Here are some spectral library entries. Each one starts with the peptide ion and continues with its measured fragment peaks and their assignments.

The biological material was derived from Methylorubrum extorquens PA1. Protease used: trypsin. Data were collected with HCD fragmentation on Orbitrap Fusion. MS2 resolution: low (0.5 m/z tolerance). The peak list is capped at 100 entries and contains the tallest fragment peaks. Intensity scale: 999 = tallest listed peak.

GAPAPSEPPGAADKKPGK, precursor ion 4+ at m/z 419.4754
> 129.11 414 "b2"
> 130.10 163
> 141.10 212
> 147.19 87 "y1"
> 148.98 124
> 155.05 52
> 167.06 64
> 169.10 175
> 185.17 54
> 186.05 53
> 199.15 112
> 204.16 65 "y2"
> 226.12 180 "b3"
> 251.86 65
> 266.17 41
> 269.10 81
> 269.97 37
> 270.78 119
> 279.22 103 "b4-H2O or y5^2"
> 280.55 62
> 283.19 66
> 284.12 54
> 295.03 77
> 296.13 161
> 297.18 101
> 301.14 229 "y3"
> 302.21 81
> 308.88 41
> 314.01 126
> 315.16 75
> 335.18 154
> 341.09 63
> 344.15 40
> 349.48 48
> 350.16 70
> 356.02 225 "y11^3"
> 363.00 60
> 372.30 103 "y7^2"
> 383.92 38
> 386.44 47
> 394.22 38 "b5"
> 397.35 46
> 401.12 43
> 402.75 41
> 407.61 53
> 411.26 73
> 412.24 160 "y4-NH3"
> 413.16 39 "y4-NH3 13C"
> 416.21 47
> 424.18 42
> 427.27 109
> 429.26 72 "y4"
> 436.25 178 "y9^2"
> 437.23 63
> 442.26 61
> 446.25 40
> 454.23 117
> 455.21 131
> 460.67 167
> 463.35 40
> 464.36 57
> 465.33 49
> 469.26 81
> 473.15 58
> 475.86 201
> 481.29 49 "b6"
> 482.22 217
> 484.97 999 "y10^2"
> 489.83 44
> 501.45 50
> 509.26 72
> 524.19 170
> 524.86 58
> 525.47 42
> 533.50 786 "y11^2"
> 534.31 129
> 539.42 42
> 540.36 117 "y5-NH3 or y17^3"
> 541.47 37
> 543.30 91
> 557.45 58 "y5"
> 560.35 49
> 568.45 97
> 571.35 49
> 582.39 37
> 589.06 65
> 614.57 39
> 641.59 59
> 646.88 69
> 668.38 99
> 671.58 42
> 672.54 82 "y6"
> 689.69 79
> 743.85 56
> 765.45 58
> 766.54 57
> 814.58 66 "y8"
> 822.47 39
> 871.55 66 "y9"
> 968.74 45
Confidence in the match: very high, 99%

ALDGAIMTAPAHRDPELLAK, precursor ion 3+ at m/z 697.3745
> 129.29 82
> 130.18 43
> 136.13 57
> 157.18 516 "a2"
> 173.10 39
> 175.12 39
> 183.03 69
> 185.14 264 "b2"
> 186.23 39
> 199.07 49
> 211.16 38
> 218.22 85 "y2"
> 225.98 49
> 227.24 50
> 242.07 77
> 244.06 188
> 245.03 38
> 249.20 127
> 277.08 73
> 297.15 38
> 300.24 130 "b3"
> 310.19 39
> 311.04 74
> 314.25 51 "y3-NH3"
> 315.21 233
> 357.21 131 "b4"
> 381.73 53
> 383.02 62
> 385.01 54
> 399.12 47
> 400.25 112 "a5"
> 411.31 50
> 428.11 267 "b5"
> 439.23 46
> 444.35 67 "y4"
> 458.77 39
> 500.83 38
> 513.39 56
> 520.35 41
> 536.14 45
> 541.33 114 "b6"
> 542.08 77
> 544.98 72
> 549.23 68
> 553.68 70
> 554.97 62
> 560.19 57
> 571.91 69
> 601.57 57
> 603.25 48
> 607.29 45
> 610.30 103
> 612.68 38
> 618.64 42
> 623.96 223 "y11^2"
> 628.28 37
> 637.04 65
> 645.04 126
> 645.69 50
> 659.53 178 "y12^2"
> 666.98 173
> 670.46 256 "y6"
> 671.39 68 "y6 13C"
> 691.89 54
> 700.98 59
> 702.38 73
> 709.80 398 "y13^2"
> 710.55 198
> 711.36 66
> 723.14 71
> 724.05 37
> 731.20 39
> 734.60 45
> 759.12 163
> 766.63 99 "y14-H2O^2"
> 774.56 135
> 775.69 999 "y14^2"
> 788.27 83
> 810.33 49
> 814.41 52
> 822.98 68
> 831.22 41
> 832.16 670 "y15^2"
> 833.10 121
> 844.91 61
> 867.60 144 "y16^2"
> 870.48 38
> 873.65 80
> 874.45 83
> 880.55 151 "b17^2"
> 896.06 273 "y17^2"
> 896.71 69
> 944.72 159 "y18-H2O^2"
> 953.67 956 "y18^2"
> 993.56 94
> 1010.49 44
> 1116.61 46
> 1117.74 94
> 1246.89 120
> 1418.94 50 "y13"
Confidence in the match: very high, 99%

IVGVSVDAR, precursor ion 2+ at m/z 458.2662
> 120.15 934
> 121.28 69
> 129.14 185
> 136.20 45
> 141.16 94
> 157.16 95 "y1-H2O"
> 158.11 55
> 169.16 30
> 171.19 51
> 173.04 33
> 175.19 237 "y1"
> 178.14 31
> 185.13 902 "a2"
> 186.17 68
> 191.13 63
> 201.03 49
> 213.11 329 "b2"
> 217.09 52
> 225.10 34
> 226.18 44
> 231.13 39
> 234.25 47
> 240.16 35
> 241.03 31
> 244.14 30
> 246.19 341 "y2"
> 247.17 30
> 258.09 35
> 262.02 461
> 262.97 45
> 270.11 212 "b3"
> 272.44 33
> 288.12 89
> 292.24 303
> 302.08 54
> 305.12 101
> 312.76 41
> 327.81 89
> 329.20 41
> 330.17 46
> 332.37 31
> 341.12 35
> 344.13 46
> 354.29 54
> 361.09 33
> 363.56 77
> 364.34 38
> 367.10 36
> 369.17 29
> 371.16 999
> 372.19 128
> 373.41 61
> 392.80 32
> 401.30 37
> 402.01 32
> 406.36 52
> 415.08 59
> 420.39 104
> 441.21 34
> 449.85 31
> 452.33 30
> 454.72 37
> 456.18 36
> 480.41 50
> 486.40 79
> 489.26 34
> 523.55 59
> 524.33 57
> 526.32 84
> 527.42 34
> 528.27 31
> 530.10 89
> 540.41 32
> 547.30 240 "y5"
> 548.46 41 "y5 13C"
> 572.15 36
> 575.86 49
> 577.95 36
> 581.17 112
> 583.38 666
> 584.35 167
> 585.54 66
> 594.76 43
> 630.04 107
> 630.87 41
> 647.40 50
> 654.50 154
> 656.66 45
> 659.42 46
> 668.17 38
> 673.43 103
> 674.45 69
> 675.34 43
> 685.47 73
> 703.45 874 "y7"
> 704.43 184 "y7 13C"
> 715.48 30
> 742.56 38
> 801.38 33
> 802.56 142 "y8"
Confidence in the match: very high, 99%

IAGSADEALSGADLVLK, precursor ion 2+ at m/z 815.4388
> 120.25 139
> 129.23 168 "y1-H2O"
> 143.21 299
> 145.12 91
> 147.13 94 "y1"
> 157.16 117 "a2"
> 185.18 299 "b2"
> 198.11 95
> 228.10 94
> 241.17 167
> 242.06 213 "b3"
> 243.22 88
> 244.99 176
> 260.09 246 "y2"
> 266.18 95
> 269.13 153
> 287.26 139
> 301.15 109 "a4"
> 345.25 98
> 354.97 265
> 359.18 101 "y3"
> 372.21 177 "a5"
> 385.08 91
> 397.55 95
> 398.27 101
> 416.74 90
> 429.01 158
> 442.41 84
> 443.90 99
> 448.11 98
> 450.53 105
> 456.27 208
> 458.41 107
> 469.25 104
> 472.25 119 "y4"
> 479.62 134
> 497.39 99 "b6-H2O"
> 501.99 141
> 513.28 100
> 515.30 179 "b6"
> 522.91 84
> 531.13 107
> 543.53 210
> 565.77 135
> 575.13 207
> 584.48 119
> 587.21 189
> 608.02 113
> 612.39 124
> 626.37 109 "b7-H2O"
> 627.76 122
> 629.17 87
> 658.47 148 "y6"
> 659.26 115
> 686.25 104
> 688.55 123
> 697.41 141 "b8-H2O or y7-H2O"
> 698.42 123
> 699.70 132
> 701.28 82
> 711.46 138
> 715.44 599 "y7 or b8"
> 716.71 114
> 732.72 88
> 736.87 172
> 759.78 177
> 764.35 233
> 765.33 96
> 771.47 124
> 773.07 99
> 781.18 154
> 786.25 99
> 797.43 172
> 798.33 265
> 799.92 80
> 802.54 999 "y8"
> 803.51 554 "y8 13C"
> 806.51 417 "precursor-H2O^2"
> 807.11 293
> 808.55 97
> 809.31 171
> 810.16 84
> 898.38 81
> 901.67 150
> 903.88 99
> 912.24 151
> 915.64 687 "y9"
> 924.42 155
> 950.56 83
> 968.75 203
> 985.22 83
> 986.63 422 "y10"
> 987.58 164 "y10 13C"
> 988.75 81
> 997.25 80
> 1115.74 92 "y11"
> 1122.62 100
> 1126.15 83
> 1230.76 231 "y12"
> 1301.75 100 "y13"
Confidence in the match: very high, 99%